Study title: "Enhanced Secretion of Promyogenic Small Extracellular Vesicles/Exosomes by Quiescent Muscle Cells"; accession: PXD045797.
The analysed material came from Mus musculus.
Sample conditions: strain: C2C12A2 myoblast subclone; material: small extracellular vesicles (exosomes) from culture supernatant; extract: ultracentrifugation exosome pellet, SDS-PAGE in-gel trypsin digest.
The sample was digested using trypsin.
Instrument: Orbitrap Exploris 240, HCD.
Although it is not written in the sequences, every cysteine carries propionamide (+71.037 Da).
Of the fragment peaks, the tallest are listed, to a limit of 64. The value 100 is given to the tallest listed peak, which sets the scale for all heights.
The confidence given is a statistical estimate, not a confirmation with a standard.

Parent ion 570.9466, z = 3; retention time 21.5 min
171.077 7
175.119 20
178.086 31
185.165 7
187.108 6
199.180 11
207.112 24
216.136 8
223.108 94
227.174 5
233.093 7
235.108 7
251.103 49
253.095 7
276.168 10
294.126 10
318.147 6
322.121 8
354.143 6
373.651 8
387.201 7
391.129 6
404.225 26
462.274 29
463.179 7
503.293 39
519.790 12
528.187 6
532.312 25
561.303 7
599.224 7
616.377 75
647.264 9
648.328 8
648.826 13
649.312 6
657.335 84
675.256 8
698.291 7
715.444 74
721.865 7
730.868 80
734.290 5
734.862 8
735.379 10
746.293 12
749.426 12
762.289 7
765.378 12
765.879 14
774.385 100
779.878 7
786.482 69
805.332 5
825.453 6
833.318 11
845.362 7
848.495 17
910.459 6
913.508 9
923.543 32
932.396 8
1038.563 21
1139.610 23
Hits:
  YSFCTDHAVLVQTR (99%)
Chemical formula: C75H115N21O23S | Calculated monoisotopic mass: 1709.8195 Da | Precursor mass error: -0.9 ppm | Intensity explained: 78% | From protein: Fibronectin (Fn1, P11276) | Precursor neutral mass: 1709.818 Da
Interpreted peaks: 774.385 y13++; 223.108 a2; 657.335 y11++; 730.868 y12++; 616.377 y5; 715.444 y6; 786.482 y7; 251.103 b2; 503.293 y4; 923.543 y8; 462.274 y8++; 404.225 y3; 207.112 internal SF-CO; 1139.610 y10; 1038.563 y9; 175.119 y1; 765.879 y13-H2O++ iso1; 648.826 y11-NH3++; 765.378 y13-H2O++; 519.790 y9++; 276.168 y2; 294.126 internal FC-CO; 322.121 internal FC; 648.328 y11-H2O++; 235.108 internal SF; 233.093 b2-H2O; 387.201 y3-NH3; 561.303 y10-H2O++; 463.179 b7++; 253.095 internal DH; 721.865 y12-H2O++; 391.129 internal CTD; 528.187 internal CTDH; 354.143 internal TDH